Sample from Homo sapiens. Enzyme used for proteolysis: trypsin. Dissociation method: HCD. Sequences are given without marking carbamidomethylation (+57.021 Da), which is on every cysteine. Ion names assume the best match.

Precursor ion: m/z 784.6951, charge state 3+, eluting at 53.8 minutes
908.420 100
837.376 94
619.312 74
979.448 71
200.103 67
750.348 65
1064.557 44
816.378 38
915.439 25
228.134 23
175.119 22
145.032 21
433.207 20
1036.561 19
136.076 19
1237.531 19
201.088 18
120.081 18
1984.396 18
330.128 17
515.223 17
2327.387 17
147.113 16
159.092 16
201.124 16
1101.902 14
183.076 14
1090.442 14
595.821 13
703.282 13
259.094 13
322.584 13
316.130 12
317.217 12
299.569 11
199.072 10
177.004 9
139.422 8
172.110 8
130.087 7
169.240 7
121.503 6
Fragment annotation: {"175.119": "y1", "433.207": "y3", "619.312": "y5", "750.348": "y6", "837.376": "y7", "908.420": "y8", "979.448": "y9", "1237.531": "y11", "200.103": "b2", "515.223": "b4", "703.282": "b6", "816.378": "b7", "915.439": "b8", "183.076": "b2-NH3", "172.110": "a2", "201.088": "internal AE", "228.134": "internal VQ", "259.094": "internal EE", "316.130": "internal WE", "330.128": "internal AEE", "159.092": "Imm-W"}
Shortlist: {"AQWEMGIVQAEEAASMSVEER at M+1": "fairly confident, 90%"}
Theoretical neutral mass: 2350.0569 Da
Bond coverage: 13 of 20
Protein match: Histone-lysine N-methyltransferase NSD2 (NSD2, O96028)
Residues: 320-340
Species: Homo sapiens
Precursor neutral mass: 2351.063 Da (M+1 peak)
Order not shown by the fragments: A1-Q2, W3-E4, M5-G6, Q9-A10, S17-V18